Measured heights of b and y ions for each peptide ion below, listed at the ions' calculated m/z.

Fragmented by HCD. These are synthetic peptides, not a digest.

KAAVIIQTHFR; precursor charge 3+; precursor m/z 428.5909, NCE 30
175.119 18 y1
200.139 7 b2
230.127 13 y3++
271.176 6 b3
280.651 5 y4++
322.187 26 y2
344.680 6 y5++
370.245 25 b4
401.222 22 y6++
457.764 18 y7++
459.246 38 y3
483.329 55 b5
507.298 8 y8++
542.817 8 y9++
560.294 92 y4
578.335 12 y10++
596.413 15 b6
688.353 100 y5
801.437 82 y6
914.521 41 y7
1013.589 3 y8

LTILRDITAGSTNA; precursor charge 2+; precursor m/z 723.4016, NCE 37
204.098 60 y2
215.139 49 b2
305.146 14 y3
328.223 8 b3
527.816 6 b10++
597.408 16 b5
712.435 96 b6
825.519 43 b7
926.567 62 b8
997.604 46 b9
1005.496 7 y10
1054.625 100 b10
1118.580 13 y11
1141.658 27 b11
1231.664 7 y12
1242.705 10 b12
1332.712 6 y13

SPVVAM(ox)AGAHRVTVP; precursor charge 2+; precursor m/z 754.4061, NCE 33
116.071 17 y1
185.092 31 b2
215.139 9 y2
284.160 100 b3
383.229 50 b4
454.266 34 b5
527.777 2 y10++
547.282 27 b11++
563.295 5 y11++
571.356 15 y5
596.816 27 b12++
601.301 9 b6
612.830 12 y12++
647.340 88 b13++
672.339 9 b7
696.874 68 b14++
708.415 19 y6
710.890 6 y14++
729.360 3 b8
779.452 12 y7
800.397 4 b9
836.474 45 y8
907.511 40 y9
937.456 5 b10
1054.546 31 y10
1093.557 2 b11
1125.583 59 y11
1224.652 18 y12
1293.673 3 b13
1323.720 4 y13

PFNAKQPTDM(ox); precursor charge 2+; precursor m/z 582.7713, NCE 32
166.053 73 y1
245.128 36 b2
281.080 30 y2
359.171 29 b3
382.128 11 y3
430.208 16 b4
442.735 2 b8++
479.181 100 y4
500.248 9 b9++
558.303 11 b5
607.239 12 y5
686.362 20 b6
735.334 15 y6
783.415 1 b7
806.371 17 y7
920.414 37 y8
999.489 5 b9
1067.483 16 y9